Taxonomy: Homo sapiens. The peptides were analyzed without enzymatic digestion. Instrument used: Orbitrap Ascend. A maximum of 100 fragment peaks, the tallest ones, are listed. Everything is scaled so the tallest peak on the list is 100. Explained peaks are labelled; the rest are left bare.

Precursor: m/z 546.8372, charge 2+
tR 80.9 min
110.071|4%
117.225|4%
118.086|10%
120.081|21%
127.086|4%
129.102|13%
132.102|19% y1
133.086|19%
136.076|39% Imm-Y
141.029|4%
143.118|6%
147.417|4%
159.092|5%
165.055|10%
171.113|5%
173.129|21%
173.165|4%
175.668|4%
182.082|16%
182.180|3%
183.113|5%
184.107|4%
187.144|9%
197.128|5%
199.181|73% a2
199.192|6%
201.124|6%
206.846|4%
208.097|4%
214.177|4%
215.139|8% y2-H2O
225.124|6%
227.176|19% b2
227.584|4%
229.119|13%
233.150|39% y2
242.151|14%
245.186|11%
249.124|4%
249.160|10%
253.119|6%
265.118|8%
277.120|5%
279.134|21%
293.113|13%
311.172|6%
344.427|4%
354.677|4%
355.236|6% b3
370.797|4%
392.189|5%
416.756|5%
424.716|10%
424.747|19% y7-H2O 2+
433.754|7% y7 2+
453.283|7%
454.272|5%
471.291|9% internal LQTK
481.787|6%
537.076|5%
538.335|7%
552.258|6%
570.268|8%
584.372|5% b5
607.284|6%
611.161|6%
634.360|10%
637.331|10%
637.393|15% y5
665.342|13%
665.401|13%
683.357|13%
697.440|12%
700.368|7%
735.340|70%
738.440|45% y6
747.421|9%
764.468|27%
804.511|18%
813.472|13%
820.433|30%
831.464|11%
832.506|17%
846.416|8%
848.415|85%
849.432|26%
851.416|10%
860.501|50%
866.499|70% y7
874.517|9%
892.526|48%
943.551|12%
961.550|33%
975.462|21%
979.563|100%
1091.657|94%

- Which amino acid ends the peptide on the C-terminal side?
  Residue: leucine or isoleucine (L/I).

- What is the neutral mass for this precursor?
  1091.660 Da, which is the difference m/z − 1.00728 multiplied by 2.

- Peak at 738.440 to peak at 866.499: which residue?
  Observed difference: 128.059. Matching residue: glutamine (Q). Residue mass: 128.059.

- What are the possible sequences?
  ILQTKLYTL (confident, 99%)

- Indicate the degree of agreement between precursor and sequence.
  The computed m/z is 546.8368; the error is therefore +0.7 ppm.

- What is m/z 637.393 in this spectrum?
  That's y5 at m/z 637.393, in other words the last 5 residues (KLYTL), charge 1+.

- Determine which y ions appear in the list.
  y1, y2, y5, y6 and y7.

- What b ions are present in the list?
  b2, b3 and b5.